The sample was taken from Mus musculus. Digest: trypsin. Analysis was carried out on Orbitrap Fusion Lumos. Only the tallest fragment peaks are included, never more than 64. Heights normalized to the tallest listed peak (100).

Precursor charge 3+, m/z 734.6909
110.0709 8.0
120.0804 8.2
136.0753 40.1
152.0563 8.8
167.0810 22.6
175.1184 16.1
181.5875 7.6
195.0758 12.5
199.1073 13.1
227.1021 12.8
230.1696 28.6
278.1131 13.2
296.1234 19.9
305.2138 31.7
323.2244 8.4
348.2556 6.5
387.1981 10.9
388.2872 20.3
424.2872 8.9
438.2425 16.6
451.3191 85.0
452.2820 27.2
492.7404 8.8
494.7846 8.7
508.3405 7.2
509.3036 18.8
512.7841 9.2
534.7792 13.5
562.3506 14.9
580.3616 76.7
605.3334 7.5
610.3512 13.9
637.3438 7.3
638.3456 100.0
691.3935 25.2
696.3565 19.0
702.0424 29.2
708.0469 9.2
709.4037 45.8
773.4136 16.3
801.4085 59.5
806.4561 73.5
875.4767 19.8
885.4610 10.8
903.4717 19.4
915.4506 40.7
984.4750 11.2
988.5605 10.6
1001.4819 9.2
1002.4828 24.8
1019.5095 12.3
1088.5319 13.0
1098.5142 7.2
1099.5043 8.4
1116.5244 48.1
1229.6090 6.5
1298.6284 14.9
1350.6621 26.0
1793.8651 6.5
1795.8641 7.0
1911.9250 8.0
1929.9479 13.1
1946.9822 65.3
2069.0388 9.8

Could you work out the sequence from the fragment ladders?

Given a precursor m/z of 734.6909 and a charge of 3+, the neutral mass equals 2201.051 Da.

From the C-terminus, the y series, with water plus one proton (19.018) as its origin:
y1 451.3191: +432.3013 = K(+304.21)
y2 580.3616: +129.0425 = E
y3 709.4037: +129.0421 = E
y4 806.4561: +97.0524 = P
Step from the last y ion to MH+: 1395.60 = a gap of unknown composition

Reading the b ions from the N-terminus, with a proton (1.007) as the start:
b1 452.2820: +451.2747 = F with the terminal +304.21
b2 509.3036: +57.0216 = G
b3 638.3456: +129.0420 = E
b4 801.4085: +163.0629 = Y
b5 915.4506: +114.0421 = N
b6 1002.4828: +87.0322 = S
b7 1116.5244: +114.0416 = N
b8 1229.6090: +113.0846 = L/I

Across the two ladders, b 1229.6090 to the complement of y 806.4561: 167.00 = S(+79.97)

Peptide: (+304.21)-FGEYNSNIS(+79.97)PEEK(+304.21) | calculated mass: 2201.054 Da. The masses do not tell L from I, so that choice is not read from the ladders.

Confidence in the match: confident
Matched peaks:
120.0804	Imm-F
136.0753	Imm-Y
199.1073	PE-CO internal
227.1021	PE internal
278.1131	YN internal
305.2138	tag ion
424.2872	a1
438.2425	y5-H3PO4++
451.3191	y1
452.2820	b1
494.7846	y6-H3PO4++
509.3036	b2
562.3506	y2-H2O
580.3616	y2
610.3512	a3
638.3456	b3
691.3935	y3-H2O
709.4037	y3
773.4136	a4
801.4085	b4
806.4561	y4
875.4767	y5-H3PO4
915.4506	b5
984.4750	b6-H2O
988.5605	y6-H3PO4
1002.4828	b6
1088.5319	a7
1098.5142	b7-H2O
1099.5043	b7-NH3
1116.5244	b7
1229.6090	b8
1298.6284	b9-H3PO4